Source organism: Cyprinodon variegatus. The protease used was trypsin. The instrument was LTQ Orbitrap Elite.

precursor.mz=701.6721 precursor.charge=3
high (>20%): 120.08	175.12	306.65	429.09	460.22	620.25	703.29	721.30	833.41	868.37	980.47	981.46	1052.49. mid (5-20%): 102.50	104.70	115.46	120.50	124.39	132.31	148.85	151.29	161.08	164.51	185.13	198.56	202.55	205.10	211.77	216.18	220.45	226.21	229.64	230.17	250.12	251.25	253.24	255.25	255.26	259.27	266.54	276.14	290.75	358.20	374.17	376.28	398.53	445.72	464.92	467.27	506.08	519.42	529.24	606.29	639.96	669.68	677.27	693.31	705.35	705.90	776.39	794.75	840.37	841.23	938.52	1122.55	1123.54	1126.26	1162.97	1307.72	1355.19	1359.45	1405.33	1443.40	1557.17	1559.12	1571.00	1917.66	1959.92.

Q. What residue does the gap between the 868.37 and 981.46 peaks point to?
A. The separation is 113.09, consistent with leucine or isoleucine (L/I) at residue mass 113.08.

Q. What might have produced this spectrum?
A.
#1 [+229.1629]-DDC[+57.0215]TFLAAFGAVSQSER - 99%

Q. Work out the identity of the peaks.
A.
mz,ion
120.08,immonium F
175.12,y(1)
185.13,internal LA
205.10,internal FG
230.17,cleaved tag
276.14,internal AFG
374.17,y(3)-17
460.22,b(2)
606.29,y(5)
620.25,b(3)
693.31,a(4)
703.29,b(4)-18
705.35,y(6)
721.30,b(4)
776.39,y(7)
833.41,y(8)
840.37,a(5)
868.37,b(5)
980.47,y(9)
981.46,b(6)
1052.49,b(7)
1122.55,y(11)

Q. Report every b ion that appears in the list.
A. b2, b3, b4, b5, b6 and b7.

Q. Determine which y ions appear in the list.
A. y1, y5, y6, y7, y8, y9 and y11.

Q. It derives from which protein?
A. Endoplasmic reticulum protein 44 (A0A3Q2GFW5), residues 188 to 204.